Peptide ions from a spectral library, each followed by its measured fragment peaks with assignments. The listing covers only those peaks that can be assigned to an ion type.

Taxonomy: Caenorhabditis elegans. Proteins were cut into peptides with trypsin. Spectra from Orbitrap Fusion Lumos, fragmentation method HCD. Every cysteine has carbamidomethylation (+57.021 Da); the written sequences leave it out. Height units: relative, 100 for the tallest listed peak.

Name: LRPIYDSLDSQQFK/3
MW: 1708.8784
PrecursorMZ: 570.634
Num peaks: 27
129.102 15 y1-H2O
136.076 28 immonium Y
147.113 13 y1
173.130 10 int. SL-CO
175.120 16 b3-H2O++
183.151 10 int. PI-CO
201.124 11 int. SL
211.145 9 int. PI
216.099 7 int. SQ
253.168 14 b2-NH3
270.193 11 b2
294.187 12 y2
379.719 9 b6++
480.335 28 b4
550.296 10 y4
637.336 37 y5
643.396 16 b5
712.347 14 y12-NH3++
734.356 10 y6-H2O
752.366 100 y6
758.427 45 b6
827.446 29 b7-H2O
845.460 59 b7
865.451 11 y7
952.476 11 y8
958.551 8 b8
1067.515 8 y9
ID confidence: 99%